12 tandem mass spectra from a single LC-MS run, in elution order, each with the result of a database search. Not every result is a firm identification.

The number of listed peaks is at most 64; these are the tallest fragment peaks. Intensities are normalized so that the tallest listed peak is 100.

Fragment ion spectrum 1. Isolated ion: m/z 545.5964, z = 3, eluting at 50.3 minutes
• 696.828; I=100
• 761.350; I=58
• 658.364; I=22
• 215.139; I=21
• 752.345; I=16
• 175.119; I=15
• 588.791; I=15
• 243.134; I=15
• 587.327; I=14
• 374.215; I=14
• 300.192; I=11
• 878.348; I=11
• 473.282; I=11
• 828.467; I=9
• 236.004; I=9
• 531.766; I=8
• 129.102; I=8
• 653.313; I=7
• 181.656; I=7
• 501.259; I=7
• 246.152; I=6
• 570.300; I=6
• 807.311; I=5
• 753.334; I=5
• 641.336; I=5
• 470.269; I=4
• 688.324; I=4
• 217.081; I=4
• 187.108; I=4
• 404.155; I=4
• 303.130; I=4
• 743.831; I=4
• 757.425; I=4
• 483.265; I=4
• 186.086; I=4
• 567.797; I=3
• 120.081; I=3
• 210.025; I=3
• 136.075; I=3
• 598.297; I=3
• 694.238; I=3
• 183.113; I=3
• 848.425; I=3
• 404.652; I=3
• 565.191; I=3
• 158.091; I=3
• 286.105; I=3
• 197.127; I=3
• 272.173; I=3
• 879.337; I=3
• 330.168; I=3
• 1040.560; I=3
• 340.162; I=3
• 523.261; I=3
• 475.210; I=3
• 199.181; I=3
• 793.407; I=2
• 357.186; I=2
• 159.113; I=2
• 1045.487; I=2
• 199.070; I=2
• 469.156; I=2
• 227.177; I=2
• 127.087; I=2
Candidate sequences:
  IESENPDAVANVQAR plus a sodium ion in place of a proton (+21.982 Da), site not determined (probable)
Measured neutral mass: 1633.767 Da
Identified fragments: 696.83 is y13 2+, 761.35 is y14 2+, 658.36 is y6, 215.14 is a2, 752.35 is y14-H2O 2+, 175.12 is y1, 588.79 is y11 2+, 243.13 is b2, 587.33 is y5, 374.22 is y3, 878.35 is b8, 473.28 is y4, 828.47 is y8, 531.77 is y10 2+, 653.31 is y12 2+, 246.15 is y2, 570.30 is y5-NH3, 807.31 is b7, 641.34 is y6-NH3, 217.08 is int. ES, 757.43 is y7, 186.09 is int. AN, 158.09 is y1-NH3, 330.17 is b3, 523.26 is y10-NH3 2+, 357.19 is y3-NH3, 199.07 is int. ES-H2O

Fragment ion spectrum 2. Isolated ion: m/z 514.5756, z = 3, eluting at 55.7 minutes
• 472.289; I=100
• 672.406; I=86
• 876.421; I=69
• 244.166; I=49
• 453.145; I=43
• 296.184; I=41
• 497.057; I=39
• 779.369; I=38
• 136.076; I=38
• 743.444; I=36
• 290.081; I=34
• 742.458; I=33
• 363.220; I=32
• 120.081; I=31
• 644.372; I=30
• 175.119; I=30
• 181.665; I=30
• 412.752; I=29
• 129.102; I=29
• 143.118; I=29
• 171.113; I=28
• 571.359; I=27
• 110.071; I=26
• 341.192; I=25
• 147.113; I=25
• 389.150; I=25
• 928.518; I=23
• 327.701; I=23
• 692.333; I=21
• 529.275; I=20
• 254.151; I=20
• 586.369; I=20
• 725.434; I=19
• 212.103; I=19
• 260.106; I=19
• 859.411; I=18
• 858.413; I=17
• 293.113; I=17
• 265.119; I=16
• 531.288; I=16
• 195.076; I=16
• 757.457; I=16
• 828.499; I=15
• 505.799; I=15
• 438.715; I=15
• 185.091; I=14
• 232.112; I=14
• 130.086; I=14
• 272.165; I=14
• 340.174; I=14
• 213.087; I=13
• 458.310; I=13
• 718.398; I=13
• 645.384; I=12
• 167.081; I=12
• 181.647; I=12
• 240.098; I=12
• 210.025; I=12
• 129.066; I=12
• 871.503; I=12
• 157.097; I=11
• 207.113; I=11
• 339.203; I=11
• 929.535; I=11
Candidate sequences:
  VC(cam)EYLPSYTSHGK as its M+1 isotope (secure)
Modifications: carbamidomethylation on C2 | Elemental formula: C68H101N17O22S | Measured neutral mass: 1540.705 Da (M+1 peak) | Stretches of unproven order: V1-C2, Y4-L5, T9-S10, H11-G12
Identified fragments: 876.42 is y8, 453.15 is int. C(cam)EY, 779.37 is y7, 136.08 is imm(Y), 129.10 is y1-H2O, 110.07 is imm(H), 341.19 is y3, 147.11 is y1, 389.15 is b3, 692.33 is y6, 529.28 is y5, 260.11 is b2, 859.41 is y8-H2O 13C, 858.41 is y8-H2O, 438.72 is y8 2+, 232.11 is a2, 130.09 is y1-NH3

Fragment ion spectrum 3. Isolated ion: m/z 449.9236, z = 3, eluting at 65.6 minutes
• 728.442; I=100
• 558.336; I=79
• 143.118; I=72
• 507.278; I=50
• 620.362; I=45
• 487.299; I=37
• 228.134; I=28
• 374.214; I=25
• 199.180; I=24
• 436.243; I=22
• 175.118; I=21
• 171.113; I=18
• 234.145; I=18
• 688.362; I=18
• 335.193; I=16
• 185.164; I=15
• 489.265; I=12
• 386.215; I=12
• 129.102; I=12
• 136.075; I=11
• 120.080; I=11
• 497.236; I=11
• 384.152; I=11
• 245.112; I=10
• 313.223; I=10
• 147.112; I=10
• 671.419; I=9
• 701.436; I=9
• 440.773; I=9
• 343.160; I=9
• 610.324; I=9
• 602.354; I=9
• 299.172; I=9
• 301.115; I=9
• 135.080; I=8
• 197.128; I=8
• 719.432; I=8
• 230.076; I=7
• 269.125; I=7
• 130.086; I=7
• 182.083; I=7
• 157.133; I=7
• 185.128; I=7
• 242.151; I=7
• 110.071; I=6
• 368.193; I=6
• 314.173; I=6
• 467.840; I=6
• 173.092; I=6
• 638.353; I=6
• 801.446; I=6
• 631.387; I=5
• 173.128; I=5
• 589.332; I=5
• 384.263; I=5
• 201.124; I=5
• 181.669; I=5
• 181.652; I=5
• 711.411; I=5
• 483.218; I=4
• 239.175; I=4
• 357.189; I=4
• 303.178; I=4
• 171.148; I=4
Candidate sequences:
  LLDGGATVIATTSK as its M+1 isotope (secure)
Modifications: none | Elemental formula: C58H103N15O21 | Measured neutral mass: 1346.749 Da (M+1 peak) | Stretches of unproven order: L1-T7
Identified fragments: 507.28 is y5, 620.36 is y6, 199.18 is a2, 436.24 is y4, 234.15 is y2, 335.19 is y3, 489.27 is y5-H2O, 129.10 is y1-H2O, 147.11 is y1, 343.16 is int. LDGG, 610.32 is b7-H2O, 602.35 is y6-H2O, 301.12 is int. DGGA, 719.43 is y7, 230.08 is int. DGG, 130.09 is y1-NH3

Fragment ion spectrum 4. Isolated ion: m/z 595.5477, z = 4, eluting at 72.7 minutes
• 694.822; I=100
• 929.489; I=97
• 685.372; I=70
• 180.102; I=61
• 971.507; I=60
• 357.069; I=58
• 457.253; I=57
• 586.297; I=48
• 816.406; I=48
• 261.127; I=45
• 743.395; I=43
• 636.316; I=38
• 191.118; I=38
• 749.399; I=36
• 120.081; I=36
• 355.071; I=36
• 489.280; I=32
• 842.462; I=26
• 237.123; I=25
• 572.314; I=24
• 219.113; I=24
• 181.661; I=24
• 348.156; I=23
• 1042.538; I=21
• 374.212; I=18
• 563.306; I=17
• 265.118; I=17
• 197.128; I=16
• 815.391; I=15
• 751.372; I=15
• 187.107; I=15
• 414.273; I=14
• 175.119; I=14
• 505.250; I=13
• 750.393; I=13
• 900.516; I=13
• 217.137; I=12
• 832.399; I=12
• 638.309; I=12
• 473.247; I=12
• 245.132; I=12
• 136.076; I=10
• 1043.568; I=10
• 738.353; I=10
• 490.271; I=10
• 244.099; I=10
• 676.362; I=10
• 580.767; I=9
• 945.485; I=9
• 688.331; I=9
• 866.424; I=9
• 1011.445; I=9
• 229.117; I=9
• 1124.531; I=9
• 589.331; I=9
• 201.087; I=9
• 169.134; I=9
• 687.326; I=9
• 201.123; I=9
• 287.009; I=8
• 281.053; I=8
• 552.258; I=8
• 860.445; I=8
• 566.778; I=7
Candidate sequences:
  TYLKDHDTEGLDIQIM(ox)SQVR as its M+1 isotope (probable)
Modifications: oxidation on M16 | Elemental formula: C101H164N28O36S | Measured neutral mass: 2378.162 Da (M+1 peak) | Stretches of unproven order: T1-Y2, L3-E9, L11-D12, S17-V19
Identified fragments: 694.82 is b12 2+, 636.32 is y5, 749.40 is y6, 489.28 is y4, 237.12 is a2, 572.31 is y5-CH4SO, 265.12 is b2, 815.39 is b14 2+, 751.37 is b13 2+, 175.12 is y1, 136.08 is imm(Y), 580.77 is b10 2+, 552.26 is b9 2+

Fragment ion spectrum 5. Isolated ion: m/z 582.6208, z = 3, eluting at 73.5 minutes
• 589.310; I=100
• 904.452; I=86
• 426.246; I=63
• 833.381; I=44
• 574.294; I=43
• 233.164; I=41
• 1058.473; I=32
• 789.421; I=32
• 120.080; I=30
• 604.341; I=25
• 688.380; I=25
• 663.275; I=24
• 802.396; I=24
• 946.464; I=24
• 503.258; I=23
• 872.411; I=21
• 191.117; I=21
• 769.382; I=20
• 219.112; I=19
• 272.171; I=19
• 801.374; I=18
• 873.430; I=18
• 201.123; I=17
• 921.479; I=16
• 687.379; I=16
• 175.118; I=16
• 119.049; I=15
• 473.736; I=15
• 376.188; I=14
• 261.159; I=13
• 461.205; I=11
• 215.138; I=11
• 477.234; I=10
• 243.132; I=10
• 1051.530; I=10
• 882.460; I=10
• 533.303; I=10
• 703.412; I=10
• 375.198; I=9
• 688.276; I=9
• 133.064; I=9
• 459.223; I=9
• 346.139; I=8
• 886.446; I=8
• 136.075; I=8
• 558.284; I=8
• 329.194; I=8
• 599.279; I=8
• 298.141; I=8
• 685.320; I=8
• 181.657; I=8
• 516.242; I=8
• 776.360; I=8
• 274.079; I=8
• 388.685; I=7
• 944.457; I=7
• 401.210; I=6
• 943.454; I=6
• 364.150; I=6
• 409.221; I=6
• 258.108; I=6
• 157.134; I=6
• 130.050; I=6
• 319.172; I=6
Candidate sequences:
  DATRDELAADLAQAER as its M+1 isotope (secure)
Modifications: none | Elemental formula: C70H117N23O29 | Measured neutral mass: 1744.841 Da (M+1 peak) | Stretches of unproven order: D1-L7, A14-E15
Identified fragments: 574.29 is y5, 1058.47 is b10, 688.38 is y6 13C, 802.40 is y7, 503.26 is y4, 872.41 is b8, 801.37 is b7, 873.43 is y8, 687.38 is y6, 175.12 is y1, 375.20 is y3, 944.46 is b9 13C, 943.45 is b9

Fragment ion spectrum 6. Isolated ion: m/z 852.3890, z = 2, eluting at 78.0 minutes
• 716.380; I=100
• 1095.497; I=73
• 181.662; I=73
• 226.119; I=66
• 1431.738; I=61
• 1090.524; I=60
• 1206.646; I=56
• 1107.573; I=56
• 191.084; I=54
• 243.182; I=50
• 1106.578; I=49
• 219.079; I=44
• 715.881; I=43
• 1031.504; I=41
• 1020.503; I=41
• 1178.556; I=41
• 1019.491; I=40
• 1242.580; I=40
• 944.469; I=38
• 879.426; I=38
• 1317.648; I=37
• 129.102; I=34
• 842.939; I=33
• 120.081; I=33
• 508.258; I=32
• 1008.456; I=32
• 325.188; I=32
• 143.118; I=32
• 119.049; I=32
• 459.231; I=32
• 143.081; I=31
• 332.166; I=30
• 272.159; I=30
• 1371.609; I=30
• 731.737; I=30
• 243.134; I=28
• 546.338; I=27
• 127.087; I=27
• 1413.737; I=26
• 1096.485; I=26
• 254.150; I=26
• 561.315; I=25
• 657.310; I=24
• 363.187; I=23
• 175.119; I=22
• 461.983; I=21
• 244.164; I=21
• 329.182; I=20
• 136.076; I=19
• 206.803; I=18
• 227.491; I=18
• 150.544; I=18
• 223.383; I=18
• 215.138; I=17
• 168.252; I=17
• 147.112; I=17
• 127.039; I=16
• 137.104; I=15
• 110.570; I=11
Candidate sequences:
  SMLEFSETAM(ox)QDAVK as its M+1 isotope (secure)
Modifications: oxidation on M10 | Elemental formula: C71H115N17O27S2 | Measured neutral mass: 1702.763 Da (M+1 peak) | Stretches of unproven order: S1-M2, T8-V14
Identified fragments: 1095.50 is y10, 191.08 is a2, 219.08 is b2, 1031.50 is y10-CH4SO, 1242.58 is y11, 944.47 is y9-CH4SO, 879.43 is y8, 129.10 is y1-H2O, 120.08 is imm(F), 1008.46 is y9, 332.17 is b3, 1371.61 is y12, 147.11 is y1

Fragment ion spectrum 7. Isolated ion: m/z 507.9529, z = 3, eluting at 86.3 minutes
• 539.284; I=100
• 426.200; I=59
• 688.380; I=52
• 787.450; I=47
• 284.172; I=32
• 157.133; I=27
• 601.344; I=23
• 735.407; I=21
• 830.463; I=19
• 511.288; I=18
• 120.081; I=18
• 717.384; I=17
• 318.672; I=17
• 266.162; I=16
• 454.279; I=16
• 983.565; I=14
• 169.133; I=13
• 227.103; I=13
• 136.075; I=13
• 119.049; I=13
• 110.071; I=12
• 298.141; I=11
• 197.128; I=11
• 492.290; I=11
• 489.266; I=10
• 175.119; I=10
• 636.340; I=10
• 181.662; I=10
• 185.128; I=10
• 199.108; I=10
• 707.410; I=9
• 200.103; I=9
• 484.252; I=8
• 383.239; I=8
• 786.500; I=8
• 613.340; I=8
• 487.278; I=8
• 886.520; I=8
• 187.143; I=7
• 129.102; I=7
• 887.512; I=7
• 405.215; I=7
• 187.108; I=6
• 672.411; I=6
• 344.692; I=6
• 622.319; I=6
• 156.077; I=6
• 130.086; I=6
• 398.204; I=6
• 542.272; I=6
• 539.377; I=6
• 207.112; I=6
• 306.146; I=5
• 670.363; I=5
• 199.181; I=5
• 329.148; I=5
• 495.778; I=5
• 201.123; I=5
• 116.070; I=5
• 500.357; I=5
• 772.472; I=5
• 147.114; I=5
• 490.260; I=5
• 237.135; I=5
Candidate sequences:
  PEAQIPVVSFAVHK (secure)
Modifications: none | Elemental formula: C71H112N18O19 | Measured neutral mass: 1520.837 Da | Stretches of unproven order: P1-E2
Identified fragments: 539.28 is b5, 426.20 is b4, 688.38 is y6, 787.45 is y7, 284.17 is y2, 601.34 is y5, 735.41 is b7, 511.29 is a5, 120.08 is imm(F), 266.16 is y2-H2O, 454.28 is y4, 983.57 is y9, 169.13 is int. PV-CO, 227.10 is b2, 110.07 is imm(H), 298.14 is b3, 197.13 is int. PV, 492.29 is y9 2+, 636.34 is b6, 199.11 is a2, 707.41 is a7, 200.10 is int. AQ, 383.24 is y3, 886.52 is y8, 129.10 is y1-H2O, 405.22 is int. VSFA, 187.11 is int. VS, 344.69 is y6 2+, 130.09 is y1-NH3, 398.20 is a4, 306.15 is int. SFA, 670.36 is y6-H2O, 329.15 is int. EAQ, 147.11 is y1, 237.14 is int. VH

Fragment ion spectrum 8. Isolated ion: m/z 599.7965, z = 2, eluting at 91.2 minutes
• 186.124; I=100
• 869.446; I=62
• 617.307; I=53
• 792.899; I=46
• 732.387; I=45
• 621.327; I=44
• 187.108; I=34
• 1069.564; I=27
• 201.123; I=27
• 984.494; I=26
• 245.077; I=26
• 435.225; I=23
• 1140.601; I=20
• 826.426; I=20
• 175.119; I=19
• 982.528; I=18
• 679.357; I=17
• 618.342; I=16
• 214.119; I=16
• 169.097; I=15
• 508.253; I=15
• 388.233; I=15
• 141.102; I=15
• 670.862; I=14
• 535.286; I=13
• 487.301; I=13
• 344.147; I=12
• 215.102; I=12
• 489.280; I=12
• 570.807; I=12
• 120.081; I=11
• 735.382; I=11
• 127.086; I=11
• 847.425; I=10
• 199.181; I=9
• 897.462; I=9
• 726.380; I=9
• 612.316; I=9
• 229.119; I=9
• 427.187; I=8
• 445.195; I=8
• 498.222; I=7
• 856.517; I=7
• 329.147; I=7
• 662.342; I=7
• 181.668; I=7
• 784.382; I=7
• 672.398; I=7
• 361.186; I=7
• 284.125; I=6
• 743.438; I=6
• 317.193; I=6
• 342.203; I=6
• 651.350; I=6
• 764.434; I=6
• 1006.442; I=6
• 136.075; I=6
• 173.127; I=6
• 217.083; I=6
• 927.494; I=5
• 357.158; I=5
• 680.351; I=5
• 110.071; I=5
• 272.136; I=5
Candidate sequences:
  DVSAFW(kyn)SNLR (favoured)
Measured neutral mass: 1197.578 Da
Identified fragments: 187.11 is a2, 984.49 is y8, 826.43 is y6, 175.12 is y1, 679.36 is y5, 215.10 is b2, 489.28 is y4, 120.08 is imm(F), 897.46 is y7, 284.13 is b3-H2O

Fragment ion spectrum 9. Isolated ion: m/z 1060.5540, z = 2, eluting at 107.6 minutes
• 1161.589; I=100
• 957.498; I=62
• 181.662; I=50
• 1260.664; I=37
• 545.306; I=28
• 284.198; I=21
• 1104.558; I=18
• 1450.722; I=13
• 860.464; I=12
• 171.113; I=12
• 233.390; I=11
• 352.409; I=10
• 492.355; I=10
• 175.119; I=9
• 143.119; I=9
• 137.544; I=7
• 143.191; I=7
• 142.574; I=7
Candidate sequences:
  VALIDGTW(kyn)VGFPTVDQIER (probable)
Modifications: oxidation to kynurenine on W8 | Elemental formula: C96H150N24O30 | Measured neutral mass: 2119.093 Da | Stretches of unproven order: V1-A2, I4-T7, T13-D15, Q16-E18
Identified fragments: 1161.59 is y10, 957.50 is y8, 1260.66 is b12, 545.31 is y4, 284.20 is b3, 1104.56 is y9, 1450.72 is y12, 860.46 is b8, 171.11 is b2, 175.12 is y1, 143.12 is a2

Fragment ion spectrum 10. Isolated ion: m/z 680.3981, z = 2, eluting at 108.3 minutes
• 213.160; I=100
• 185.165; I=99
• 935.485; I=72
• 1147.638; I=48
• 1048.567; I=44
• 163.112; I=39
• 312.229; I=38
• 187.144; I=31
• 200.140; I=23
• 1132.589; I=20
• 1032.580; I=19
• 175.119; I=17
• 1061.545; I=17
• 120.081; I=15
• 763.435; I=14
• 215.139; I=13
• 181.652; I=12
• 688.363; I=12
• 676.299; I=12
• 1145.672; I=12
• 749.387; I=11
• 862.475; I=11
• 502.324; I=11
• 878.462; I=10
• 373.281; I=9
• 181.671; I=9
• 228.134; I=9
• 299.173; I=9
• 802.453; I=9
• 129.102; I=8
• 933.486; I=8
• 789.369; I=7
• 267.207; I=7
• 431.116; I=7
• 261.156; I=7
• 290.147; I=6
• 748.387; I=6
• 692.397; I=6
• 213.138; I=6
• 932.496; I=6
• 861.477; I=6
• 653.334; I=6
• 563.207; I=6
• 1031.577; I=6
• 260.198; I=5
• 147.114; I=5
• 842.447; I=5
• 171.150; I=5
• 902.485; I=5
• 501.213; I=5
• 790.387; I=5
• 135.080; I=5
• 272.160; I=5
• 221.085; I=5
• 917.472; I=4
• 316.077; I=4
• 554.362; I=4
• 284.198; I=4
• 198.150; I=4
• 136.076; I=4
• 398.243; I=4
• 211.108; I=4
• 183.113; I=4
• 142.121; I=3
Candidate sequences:
  IVVLGDAW(kyn)ELLK (probable)
Modifications: oxidation to kynurenine on W8 | Elemental formula: C64H106N14O18 | Measured neutral mass: 1358.782 Da | Stretches of unproven order: I1-V2
Identified fragments: 213.16 is b2, 185.17 is a2, 935.49 is y8, 1147.64 is y10, 1048.57 is y9, 312.23 is b3, 763.44 is y6, 502.32 is y4, 878.46 is y7, 373.28 is y3, 129.10 is y1-H2O, 692.40 is y5, 260.20 is y2, 147.11 is y1, 917.47 is y8-H2O

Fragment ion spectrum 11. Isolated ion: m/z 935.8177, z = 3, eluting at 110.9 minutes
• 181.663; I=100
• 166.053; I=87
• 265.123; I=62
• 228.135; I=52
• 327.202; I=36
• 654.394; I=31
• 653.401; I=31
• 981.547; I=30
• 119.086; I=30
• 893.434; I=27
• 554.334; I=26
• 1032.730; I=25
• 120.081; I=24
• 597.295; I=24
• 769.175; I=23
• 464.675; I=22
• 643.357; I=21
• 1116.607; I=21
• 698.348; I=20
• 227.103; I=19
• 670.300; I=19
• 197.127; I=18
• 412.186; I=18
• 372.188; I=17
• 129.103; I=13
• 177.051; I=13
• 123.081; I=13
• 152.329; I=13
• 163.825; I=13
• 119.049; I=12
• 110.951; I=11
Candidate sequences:
  VQVLGGVLTTPELAADAAATAQTSQFVM(ox) (probable)
Modifications: oxidation on M28 | Elemental formula: C122H201N31O42S | Measured neutral mass: 2804.431 Da | Stretches of unproven order: V1-Q2, L4-G6, L8-Q25
Identified fragments: 166.05 is y1, 265.12 is y2, 228.14 is b2, 327.20 is b3, 653.40 is b7, 554.33 is b6, 120.08 is imm(F), 412.19 is y3, 372.19 is int. ATAQ

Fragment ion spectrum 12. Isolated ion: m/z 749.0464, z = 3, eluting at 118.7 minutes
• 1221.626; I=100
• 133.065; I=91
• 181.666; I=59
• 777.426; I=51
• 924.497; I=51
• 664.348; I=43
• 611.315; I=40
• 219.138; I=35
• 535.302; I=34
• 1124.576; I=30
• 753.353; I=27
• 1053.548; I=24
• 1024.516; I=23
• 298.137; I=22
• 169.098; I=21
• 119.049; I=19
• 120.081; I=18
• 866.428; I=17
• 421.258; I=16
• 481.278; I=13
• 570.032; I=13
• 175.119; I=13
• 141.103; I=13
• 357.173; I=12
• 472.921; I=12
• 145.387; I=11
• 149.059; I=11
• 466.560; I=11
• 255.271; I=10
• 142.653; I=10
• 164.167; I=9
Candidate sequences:
  GTPNELGGANIPAEFLENFVR (probable)
Modifications: none | Elemental formula: C100H153N27O32 | Measured neutral mass: 2244.117 Da | Stretches of unproven order: G1-I11, F19-V20
Identified fragments: 1221.63 is y10, 777.43 is y6, 924.50 is y7, 664.35 is y5, 611.32 is y10 2+, 535.30 is y4, 1124.58 is y9, 1053.55 is y8, 1024.52 is b11, 169.10 is int. PA, 120.08 is imm(F), 421.26 is y3, 175.12 is y1, 141.10 is int. PA-CO

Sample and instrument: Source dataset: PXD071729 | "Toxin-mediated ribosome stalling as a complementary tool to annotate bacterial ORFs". The sample is from Mycobacterium tuberculosis H37Rv. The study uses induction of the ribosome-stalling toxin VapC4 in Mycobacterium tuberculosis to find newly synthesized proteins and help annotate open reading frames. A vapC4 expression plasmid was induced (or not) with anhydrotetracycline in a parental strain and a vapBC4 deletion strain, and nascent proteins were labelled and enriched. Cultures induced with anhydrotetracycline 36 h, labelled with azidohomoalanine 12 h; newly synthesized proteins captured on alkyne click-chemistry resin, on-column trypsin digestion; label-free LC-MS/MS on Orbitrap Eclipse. Proteins were cut into peptides with trypsin. Data were collected on Orbitrap Eclipse.